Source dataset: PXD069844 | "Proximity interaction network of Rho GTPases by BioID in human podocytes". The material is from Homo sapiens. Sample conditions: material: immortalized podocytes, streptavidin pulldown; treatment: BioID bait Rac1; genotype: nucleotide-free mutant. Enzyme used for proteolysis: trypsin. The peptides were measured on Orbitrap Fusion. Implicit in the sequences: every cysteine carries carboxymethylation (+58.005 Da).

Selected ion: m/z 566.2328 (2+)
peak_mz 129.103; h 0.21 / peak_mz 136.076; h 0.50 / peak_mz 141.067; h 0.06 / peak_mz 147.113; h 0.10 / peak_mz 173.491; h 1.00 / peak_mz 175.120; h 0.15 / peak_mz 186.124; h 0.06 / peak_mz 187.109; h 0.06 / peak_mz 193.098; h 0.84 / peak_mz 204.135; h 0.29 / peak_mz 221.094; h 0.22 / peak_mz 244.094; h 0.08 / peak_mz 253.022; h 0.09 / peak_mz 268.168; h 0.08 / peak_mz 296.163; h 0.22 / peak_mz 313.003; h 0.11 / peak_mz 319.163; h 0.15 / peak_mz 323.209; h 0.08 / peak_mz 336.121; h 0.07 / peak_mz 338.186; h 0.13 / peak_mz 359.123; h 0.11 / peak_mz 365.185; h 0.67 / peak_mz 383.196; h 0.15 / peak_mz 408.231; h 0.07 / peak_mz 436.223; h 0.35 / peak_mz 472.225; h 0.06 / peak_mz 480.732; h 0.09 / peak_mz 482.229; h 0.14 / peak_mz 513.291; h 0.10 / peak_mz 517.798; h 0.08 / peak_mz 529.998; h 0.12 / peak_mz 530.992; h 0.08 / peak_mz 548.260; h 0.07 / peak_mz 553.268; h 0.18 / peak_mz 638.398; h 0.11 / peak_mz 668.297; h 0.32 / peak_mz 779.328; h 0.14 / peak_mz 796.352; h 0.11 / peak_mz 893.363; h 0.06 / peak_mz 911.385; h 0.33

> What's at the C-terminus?
Lysine (K)

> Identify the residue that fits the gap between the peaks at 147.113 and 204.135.
Measured gap 57.022 versus residue mass 57.021: a match to glycine (G).

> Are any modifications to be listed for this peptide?
Yes. To report: formylation on S5.

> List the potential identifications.
#1 GYDQS(fo)AYDGK 0.90

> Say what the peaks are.
* 147.113 = y1
* 204.135 = y2
* 319.163 = y3
* 482.229 = y4
* 553.268 = y5
* 668.297 = y6
* 796.352 = y7
* 911.385 = y8
* 221.094 = b2
* 336.121 = b3
* 129.103 = y1-H2O
* 186.124 = y2-H2O
* 187.109 = y2-NH3
* 779.328 = y7-NH3
* 893.363 = y8-H2O
* 193.098 = a2
* 244.094 = int. DQ
* 359.123 = int. DQS(fo)
* 136.076 = Y immonium

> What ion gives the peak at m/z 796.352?
That's y7 at m/z 796.352, in other words the last 7 residues (QSAYDGK), charge 1+.

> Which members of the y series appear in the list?
y1, y2, y3, y4, y5, y6, y7 and y8.

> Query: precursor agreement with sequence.
The error is -0.5 ppm, given a calculated m/z of 566.2331.

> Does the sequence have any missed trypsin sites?
None were missed.